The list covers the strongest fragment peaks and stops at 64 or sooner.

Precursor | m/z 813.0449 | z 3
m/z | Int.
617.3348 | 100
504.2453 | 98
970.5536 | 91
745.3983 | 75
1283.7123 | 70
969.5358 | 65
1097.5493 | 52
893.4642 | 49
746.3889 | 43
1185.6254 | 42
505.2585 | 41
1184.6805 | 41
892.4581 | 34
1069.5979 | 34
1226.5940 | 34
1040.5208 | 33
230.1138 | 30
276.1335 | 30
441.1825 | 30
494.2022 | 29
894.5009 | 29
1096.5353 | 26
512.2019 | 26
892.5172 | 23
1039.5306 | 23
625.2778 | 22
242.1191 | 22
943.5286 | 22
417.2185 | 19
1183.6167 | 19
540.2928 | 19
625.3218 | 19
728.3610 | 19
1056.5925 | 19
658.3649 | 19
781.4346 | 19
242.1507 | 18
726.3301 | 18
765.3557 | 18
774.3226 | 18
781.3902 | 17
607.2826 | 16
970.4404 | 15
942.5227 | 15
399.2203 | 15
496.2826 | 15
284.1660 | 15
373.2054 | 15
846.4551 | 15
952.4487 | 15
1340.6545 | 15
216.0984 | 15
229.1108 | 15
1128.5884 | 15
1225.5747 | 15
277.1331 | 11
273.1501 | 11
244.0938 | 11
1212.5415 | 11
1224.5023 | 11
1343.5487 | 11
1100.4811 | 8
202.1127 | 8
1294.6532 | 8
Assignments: {"617.3348": "y(5)", "504.2453": "y(4)", "745.3983": "y(6)", "892.4581": "y(7)", "494.2022": "b(5)-H2O", "1096.5353": "y(9)", "512.2019": "b(5)", "1039.5306": "y(8)", "417.2185": "y(3)", "728.3610": "y(6)-NH3", "726.3301": "b(7)", "765.3557": "b(8)-H2O", "607.2826": "b(6)-H2O", "373.2054": "y(6)^2+", "1225.5747": "y(10)", "1212.5415": "b(11)"}
Peptide candidates:
- SDHTALTGWENEGFFQISQNR [very high]
Modifications: none
Elemental formula: C106H153N31O36
Monoisotopic mass: 2436.1095 Da
Precursor mass error: +1.4 ppm
Cleavages seen: 10 of 20

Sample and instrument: In terms of species, the sample is from Oncorhynchus mykiss. Recorded for this sample: material: posterior intestinal mucosa; treatment: Yersinia ruckeri biotype 2 (A7959-11) bath exposure; time: 3 days post exposure; extract: FASP tryptic digest. Digestion protease: trypsin. Instrument for these spectra: TripleTOF 5600.